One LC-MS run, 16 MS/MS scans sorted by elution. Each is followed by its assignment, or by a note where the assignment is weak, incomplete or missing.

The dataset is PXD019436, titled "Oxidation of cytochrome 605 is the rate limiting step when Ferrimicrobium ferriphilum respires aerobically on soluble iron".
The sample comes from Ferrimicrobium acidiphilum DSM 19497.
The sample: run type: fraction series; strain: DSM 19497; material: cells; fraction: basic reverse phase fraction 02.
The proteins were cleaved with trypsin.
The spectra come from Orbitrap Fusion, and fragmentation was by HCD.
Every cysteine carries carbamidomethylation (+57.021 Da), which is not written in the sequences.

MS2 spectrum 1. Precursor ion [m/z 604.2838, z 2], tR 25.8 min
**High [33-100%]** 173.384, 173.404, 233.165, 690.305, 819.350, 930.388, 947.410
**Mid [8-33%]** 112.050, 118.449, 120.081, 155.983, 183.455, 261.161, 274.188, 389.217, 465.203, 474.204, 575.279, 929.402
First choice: FIQEN(+0.98)ADDVR (confidence 99%)
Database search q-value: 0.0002 | Source protein: DNA topoisomerase (ATP-hydrolyzing) (gyrBR, A0A0D8FW09) | Measured neutral mass: 1206.553 Da | Order not shown by the fragments: F1-I2, A6-D7, V9-R10
Peak labels:
947.410,y(8)
819.350,b(7)
233.165,a(2)
690.305,y(6)
930.388,y(8)-NH3
465.203,y(8)-H2O++
274.188,y(2)
261.161,b(2)
389.217,b(3)
120.081,immonium F
575.279,y(5)
474.204,y(8)++
929.402,y(8)-H2O

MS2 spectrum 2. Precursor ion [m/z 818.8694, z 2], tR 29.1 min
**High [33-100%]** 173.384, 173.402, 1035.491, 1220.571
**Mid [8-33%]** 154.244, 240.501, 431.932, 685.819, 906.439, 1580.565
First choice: MVDAGQEQ(+0.98)EAM(+15.99)LAAR (confidence 55%)
Measured neutral mass: 1635.724 Da
Peak labels:
1220.571,y(11)
1035.491,y(9)
906.439,y(8)

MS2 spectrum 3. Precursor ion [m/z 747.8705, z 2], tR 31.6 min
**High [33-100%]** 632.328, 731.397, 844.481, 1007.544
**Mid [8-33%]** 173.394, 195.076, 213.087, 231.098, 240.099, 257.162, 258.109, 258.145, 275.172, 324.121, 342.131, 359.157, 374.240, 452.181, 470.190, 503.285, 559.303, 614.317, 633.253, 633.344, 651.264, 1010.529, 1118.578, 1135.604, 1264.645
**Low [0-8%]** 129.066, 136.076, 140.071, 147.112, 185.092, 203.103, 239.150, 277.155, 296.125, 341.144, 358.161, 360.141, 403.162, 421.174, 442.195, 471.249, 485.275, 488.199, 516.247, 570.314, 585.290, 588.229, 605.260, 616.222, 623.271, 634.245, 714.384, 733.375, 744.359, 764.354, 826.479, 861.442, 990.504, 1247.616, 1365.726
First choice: ETQ(+0.98)QYLVEEVQK (confidence 98%)
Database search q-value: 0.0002 | Source protein: DNA-directed RNA polymerase subunit beta' (rpoC, A0A0D8FX28) | Measured neutral mass: 1493.726 Da | Order not shown by the fragments: E1-T2
Peak labels:
844.481,y(7)
731.397,y(6)
1007.544,y(8)
632.328,y(5)
470.190,b(4)-H2O
633.253,b(5)-H2O
503.285,y(4)
1135.604,y(9)
213.087,b(2)-H2O
342.131,b(3)-H2O
359.157,internal TQ(+0.98)Q
1264.645,y(10)
374.240,y(3)
1118.578,y(9)-NH3
258.109,internal Q(+0.98)Q
275.172,y(2)
258.145,y(2)-NH3
231.098,b(2)
614.317,y(5)-H2O
257.162,y(2)-H2O
651.264,b(5)
559.303,y(9)-H2O++
147.112,y(1)
203.103,a(2)
488.199,b(4)
358.161,internal VEE
341.144,internal TQ(+0.98)Q-H2O
136.076,immonium Y
485.275,y(4)-H2O
764.354,b(6)
623.271,a(5)
421.174,internal Q(+0.98)QY
471.249,internal LVEE
1247.616,y(10)-NH3
277.155,internal YL
360.141,b(3)

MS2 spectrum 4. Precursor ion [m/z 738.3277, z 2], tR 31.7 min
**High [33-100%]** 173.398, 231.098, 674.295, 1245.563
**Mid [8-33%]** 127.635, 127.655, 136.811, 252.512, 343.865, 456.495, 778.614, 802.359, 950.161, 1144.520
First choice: CRVEEPPFETPD (confidence 85%)
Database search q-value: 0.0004 | Source protein: Glutathione import ATP-binding protein GsiA (gsiA2, A0A0D8FYC1) | Measured neutral mass: 1474.641 Da | Order not shown by the fragments: C1-E5, P6-E9, P11-D12
Peak labels:
231.098,y(2)
1245.563,b(10)
674.295,b(5)
1144.520,b(9)
802.359,y(7)

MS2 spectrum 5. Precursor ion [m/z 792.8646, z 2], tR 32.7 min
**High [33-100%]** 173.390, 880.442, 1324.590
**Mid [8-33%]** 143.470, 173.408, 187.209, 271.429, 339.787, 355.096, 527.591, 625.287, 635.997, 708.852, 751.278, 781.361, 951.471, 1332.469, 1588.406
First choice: IAAHQMEVAEEDLE (confidence 90%)
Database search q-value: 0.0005 | Source protein: Carbon monoxide dehydrogenase large chain (cutL1, A0A0D8FW69) | Measured neutral mass: 1583.715 Da | Order not shown by the fragments: I1-E7, E10-D12, L13-E14
Peak labels:
880.442,b(8)
1324.590,b(12)
951.471,b(9)
781.361,b(7)

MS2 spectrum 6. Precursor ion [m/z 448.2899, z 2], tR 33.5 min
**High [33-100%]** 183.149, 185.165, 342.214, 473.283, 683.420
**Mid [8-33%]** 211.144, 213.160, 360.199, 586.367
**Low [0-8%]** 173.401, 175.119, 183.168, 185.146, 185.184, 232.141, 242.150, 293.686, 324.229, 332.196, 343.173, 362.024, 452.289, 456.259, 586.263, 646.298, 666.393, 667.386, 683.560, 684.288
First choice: IVPILQGR (confidence 99%)
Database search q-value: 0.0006 | Source protein: Alanine--tRNA ligase (alaS, A0A0D8FXD1) | Measured neutral mass: 894.565 Da | Order not shown by the fragments: I1-V2
Peak labels:
683.420,y(6)
473.283,y(4)
342.214,y(6)++
185.165,a(2)
183.149,internal PI-CO
586.367,y(5)
211.144,internal PI
360.199,y(3)
213.160,b(2)
324.229,internal PIL
666.393,y(6)-NH3
175.119,y(1)
456.259,y(4)-NH3
242.150,internal LQ
232.141,y(2)
343.173,y(3)-NH3
452.289,internal PILQ
293.686,y(5)++

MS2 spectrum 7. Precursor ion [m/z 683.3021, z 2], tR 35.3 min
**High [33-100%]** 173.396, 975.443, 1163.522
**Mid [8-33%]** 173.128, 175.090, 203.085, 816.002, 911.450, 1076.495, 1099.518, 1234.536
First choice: MASTGYM(+15.99)AGFWK (confidence 70%); or MASTGYMAGFW(+15.99)K (confidence 20%)
These differ only in where the modification sits.
Source protein: Uncharacterized protein (FEAC_24950, A0A0D8FU75) | Measured neutral mass: 1364.590 Da
Peak labels for the leading candidate:
975.443,y(8)
1163.522,y(10)
911.450,y(8)-CH4SO
1076.495,y(9)
1099.518,y(10)-CH4SO
175.090,a(2)
203.085,b(2)

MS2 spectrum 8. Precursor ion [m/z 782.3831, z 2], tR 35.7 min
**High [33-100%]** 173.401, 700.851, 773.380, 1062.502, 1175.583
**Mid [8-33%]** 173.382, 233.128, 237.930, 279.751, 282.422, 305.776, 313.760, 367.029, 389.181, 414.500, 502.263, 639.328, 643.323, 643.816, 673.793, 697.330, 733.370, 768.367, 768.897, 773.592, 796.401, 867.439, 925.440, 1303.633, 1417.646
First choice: YPQLHEVFW(+31.99)NAK (confidence 85%)
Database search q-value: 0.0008 | Source protein: Superoxide dismutase [Ni] (sodN, A0A0D8FWJ3) | Measured neutral mass: 1562.752 Da | Order not shown by the fragments: F8-A11
Peak labels:
700.851,y(11)++
1062.502,y(8)
773.380,precursor-H2O++
1175.583,y(9)
796.401,y(6)
643.816,y(10)-NH3++
925.440,y(7)
1417.646,b(11)
768.367,b(6)
502.263,b(4)
1303.633,y(10)
697.330,y(5)
643.323,y(10)-H2O++
867.439,b(7)
639.328,b(5)
389.181,b(3)
233.128,a(2)

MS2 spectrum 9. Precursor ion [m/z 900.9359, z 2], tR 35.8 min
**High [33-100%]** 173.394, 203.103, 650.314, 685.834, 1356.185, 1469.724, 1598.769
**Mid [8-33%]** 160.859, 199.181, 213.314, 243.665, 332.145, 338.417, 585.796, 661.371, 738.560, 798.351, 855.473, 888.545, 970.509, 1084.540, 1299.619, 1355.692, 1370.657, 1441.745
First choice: RGDGSVGLIDQ(+0.98)AEAVEPS (confidence 85%)
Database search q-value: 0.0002 | Source protein: Ribosome hibernation promoting factor (hpf, A0A0D8FUW9) | Measured neutral mass: 1799.857 Da | Order not shown by the fragments: R1-I9, D10-A12, P17-S18
Peak labels:
1598.769,b(16)
203.103,y(2)
1469.724,b(15)
650.314,b(13)++
685.834,b(14)++
1370.657,b(14)
855.473,b(9)
1299.619,b(13)
585.796,b(12)++
332.145,y(3)

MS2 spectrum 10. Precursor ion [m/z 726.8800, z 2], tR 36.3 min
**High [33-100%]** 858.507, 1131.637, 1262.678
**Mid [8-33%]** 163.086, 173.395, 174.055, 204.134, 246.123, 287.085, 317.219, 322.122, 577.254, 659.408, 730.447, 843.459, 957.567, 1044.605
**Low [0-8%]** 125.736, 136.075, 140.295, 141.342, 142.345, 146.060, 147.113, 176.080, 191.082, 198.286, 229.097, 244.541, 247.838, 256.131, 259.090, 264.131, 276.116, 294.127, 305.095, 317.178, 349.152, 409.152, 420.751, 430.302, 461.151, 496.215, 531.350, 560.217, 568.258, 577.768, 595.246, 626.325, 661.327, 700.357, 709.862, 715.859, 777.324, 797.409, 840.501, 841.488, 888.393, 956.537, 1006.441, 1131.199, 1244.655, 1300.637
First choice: W(+3.99)MSSVQAQTILGK (confidence 90%)
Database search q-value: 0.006 | Source protein: Putative ABC transporter-binding protein (FEAC_27220, A0A0D8FQH5) | Measured neutral mass: 1451.745 Da | Order not shown by the fragments: none
Peak labels:
1131.637,y(11)
1262.678,y(12)
858.507,y(8)
730.447,y(7)
957.567,y(9)
163.086,a(1)
1044.605,y(10)
322.122,b(2)
204.134,y(2)
317.219,y(3)
659.408,y(6)
531.350,y(5)
409.152,b(3)
294.127,a(2)
840.501,y(8)-H2O
420.751,y(8)-H2O++
777.324,b(7)-NH3
430.302,y(4)
147.113,y(1)

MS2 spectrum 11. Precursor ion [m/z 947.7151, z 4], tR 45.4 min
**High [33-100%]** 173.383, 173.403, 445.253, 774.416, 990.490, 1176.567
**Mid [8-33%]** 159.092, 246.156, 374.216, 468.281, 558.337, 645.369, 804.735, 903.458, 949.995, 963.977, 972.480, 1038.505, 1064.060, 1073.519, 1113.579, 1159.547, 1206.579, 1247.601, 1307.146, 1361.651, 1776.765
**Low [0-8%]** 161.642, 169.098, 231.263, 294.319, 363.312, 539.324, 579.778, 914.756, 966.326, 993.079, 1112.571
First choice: ISPAVASWCGPKPITLGYLDGN(+0.98)GANAWSQ(+0.98)ESLAQAR (confidence 75%)
Measured neutral mass: 3786.831 Da
Peak labels:
990.490,y(9)
1176.567,y(10)
445.253,y(4)
774.416,y(7)
159.092,immonium W
903.458,y(8)
645.369,y(6)
1247.601,y(11)
374.216,y(3)
949.995,b(18)++
1361.651,y(12)
558.337,y(5)
246.156,y(2)
468.281,b(5)
1064.060,b(20)++
1159.547,y(10)-NH3
972.480,y(9)-H2O
1776.765,y(17)
579.778,y(10)-H2O++
169.098,internal PA
539.324,b(6)

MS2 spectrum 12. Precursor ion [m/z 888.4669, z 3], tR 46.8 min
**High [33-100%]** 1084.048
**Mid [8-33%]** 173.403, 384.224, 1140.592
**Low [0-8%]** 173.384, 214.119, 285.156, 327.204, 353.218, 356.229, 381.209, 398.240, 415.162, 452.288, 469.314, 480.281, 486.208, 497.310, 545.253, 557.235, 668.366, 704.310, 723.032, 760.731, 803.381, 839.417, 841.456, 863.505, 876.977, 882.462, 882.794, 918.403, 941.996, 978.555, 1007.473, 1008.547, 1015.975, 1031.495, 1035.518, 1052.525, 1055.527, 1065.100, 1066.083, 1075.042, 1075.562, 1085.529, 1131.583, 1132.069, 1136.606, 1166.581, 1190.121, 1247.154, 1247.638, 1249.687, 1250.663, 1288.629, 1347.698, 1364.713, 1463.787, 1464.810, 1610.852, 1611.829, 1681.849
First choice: VANVLPGMEAAFVDIGTN(+0.98)KNAVLYR (confidence 85%); or VANVLPGMEAAFVDIGTNKN(+0.98)AVLYR (confidence 10%)
These differ only in where the modification sits.
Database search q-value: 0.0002 | Source protein: Ribonuclease G (rng, A0A0D8FY37) | Measured neutral mass: 2662.379 Da | Order not shown by the fragments: V1-A2, G7-E9, G16-N18, K19-R25
Peak labels for the leading candidate:
1084.048,y(20)++
1140.592,y(21)++
384.224,b(4)
285.156,b(3)
497.310,b(5)
356.229,a(4)
1136.606,y(10)
398.240,internal ANVL
1249.687,y(11)
1364.713,y(12)
1035.518,y(19)++
1463.787,y(13)
1610.852,y(14)
469.314,a(5)
882.794,precursor-NH3+++
480.281,b(5)-NH3
1075.042,y(20)-H2O++
1190.121,y(22)++
1132.069,y(21)-NH3++
863.505,y(7)
876.977,y(16)++
327.204,internal NVL
1131.583,y(21)-H2O++
882.462,precursor-H2O+++
214.119,internal NV
415.162,internal PGME
1247.154,y(23)++
841.456,y(15)++
1347.698,y(12)-NH3

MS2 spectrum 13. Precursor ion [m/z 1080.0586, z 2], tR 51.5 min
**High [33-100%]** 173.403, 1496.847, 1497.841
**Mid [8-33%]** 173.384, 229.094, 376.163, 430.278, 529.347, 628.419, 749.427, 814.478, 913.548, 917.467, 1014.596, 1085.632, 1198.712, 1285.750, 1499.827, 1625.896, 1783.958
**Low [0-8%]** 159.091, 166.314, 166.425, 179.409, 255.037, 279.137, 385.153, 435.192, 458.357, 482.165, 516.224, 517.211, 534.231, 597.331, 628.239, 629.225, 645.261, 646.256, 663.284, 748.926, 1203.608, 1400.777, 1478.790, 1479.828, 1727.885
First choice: NNFGTQ(+0.98)PNSLATVADVVAALR (confidence 90%); or NNFGTQPN(+0.98)SLATVADVVAALR (confidence 5%)
These differ only in where the modification sits.
Source protein: cysteine-S-conjugate beta-lyase (patB, A0A0D8FX10) | Measured neutral mass: 2158.103 Da | Order not shown by the fragments: G4-T5, P7-N8, A14-D15, A18-R21
Peak labels for the leading candidate:
1497.841,y(15) iso1
1496.847,y(15)
1085.632,y(11)
1014.596,y(10)
814.478,y(8)
1783.958,y(18)
229.094,b(2)
1285.750,y(13)
913.548,y(9)
628.419,y(6)
1625.896,y(16)
376.163,b(3)
430.278,y(4)
529.347,y(5)
1198.712,y(12)
1479.828,y(15)-NH3
645.261,b(6)-H2O
534.231,b(5)
748.926,y(15)++
516.224,b(5)-H2O
435.192,internal FGTQ(+0.98)

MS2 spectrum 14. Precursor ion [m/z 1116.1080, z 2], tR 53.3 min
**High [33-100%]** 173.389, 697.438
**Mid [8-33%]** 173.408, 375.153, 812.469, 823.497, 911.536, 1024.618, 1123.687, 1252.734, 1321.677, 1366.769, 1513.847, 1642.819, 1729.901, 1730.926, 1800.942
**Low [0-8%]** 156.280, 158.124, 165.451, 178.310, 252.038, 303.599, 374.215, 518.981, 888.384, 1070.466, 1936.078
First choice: FAIVASEFNQ(+0.98)VIVDPLLAGAR (confidence 95%)
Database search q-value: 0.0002 | Source protein: 6,7-dimethyl-8-ribityllumazine synthase (ribH, A0A0D8FVQ7) | Measured neutral mass: 2230.201 Da | Order not shown by the fragments: F1-V4, S6-E7, P15-L17, A18-R21
Peak labels:
697.438,y(7)
1024.618,y(10)
911.536,y(9)
812.469,y(8)
1513.847,y(14)
1123.687,y(11)
1252.734,y(12)
1366.769,y(13)
1729.901,y(16)
1800.942,y(17)
374.215,y(4)

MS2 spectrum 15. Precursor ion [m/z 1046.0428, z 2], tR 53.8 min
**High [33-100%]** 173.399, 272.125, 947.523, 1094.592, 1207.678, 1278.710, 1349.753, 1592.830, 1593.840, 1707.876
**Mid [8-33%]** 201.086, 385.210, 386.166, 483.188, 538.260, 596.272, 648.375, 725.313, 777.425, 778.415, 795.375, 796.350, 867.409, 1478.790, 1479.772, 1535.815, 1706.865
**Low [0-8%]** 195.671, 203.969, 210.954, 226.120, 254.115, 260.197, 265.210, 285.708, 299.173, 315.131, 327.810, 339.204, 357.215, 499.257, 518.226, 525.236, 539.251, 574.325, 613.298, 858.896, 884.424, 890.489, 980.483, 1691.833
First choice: EAALNGGEAAIFGLEGW(+31.99)LLK (confidence 85%)
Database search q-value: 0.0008 | Source protein: Aspartyl/asparaginyl beta-hydroxylase (FEAC_21390, A0A0D8FS92) | Measured neutral mass: 2090.071 Da | Order not shown by the fragments: E1-A2, G16-L18, L19-K20
Peak labels:
1094.592,y(9)
947.523,y(8)
1207.678,y(10)
1593.840,y(15) iso1
1349.753,y(12)
1278.710,y(11)
1592.830,y(15)
272.125,b(3)
1707.876,y(16) iso1
1706.865,y(16)
1535.815,y(14)
648.375,y(5)
596.272,b(7)-NH3
1478.790,y(13)
777.425,y(6)
725.313,b(8)-NH3
796.350,b(9)-NH3
538.260,b(6)-H2O
201.086,b(2)
795.375,b(9)-H2O
385.210,b(4)
890.489,y(7)
980.483,b(11)-NH3
884.424,b(10)
613.298,b(7)
499.257,b(5)
518.226,internal LEGW(+31.99)
254.115,b(3)-H2O
539.251,b(6)-NH3
299.173,internal ALN
357.215,a(4)
574.325,y(4)-NH3
315.131,internal GGEA
260.197,y(2)

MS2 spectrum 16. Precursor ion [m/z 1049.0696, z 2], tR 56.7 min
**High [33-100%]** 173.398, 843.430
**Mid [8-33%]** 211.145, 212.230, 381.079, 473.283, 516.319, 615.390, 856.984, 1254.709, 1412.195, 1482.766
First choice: VGVIFVPDISQVPEGSPIML (confidence 60%)
Measured neutral mass: 2096.125 Da
Peak labels:
843.430,y(8)
473.283,y(4)
1254.709,b(12)
615.390,b(6)
516.319,b(5)
1482.766,y(14)
211.145,internal PI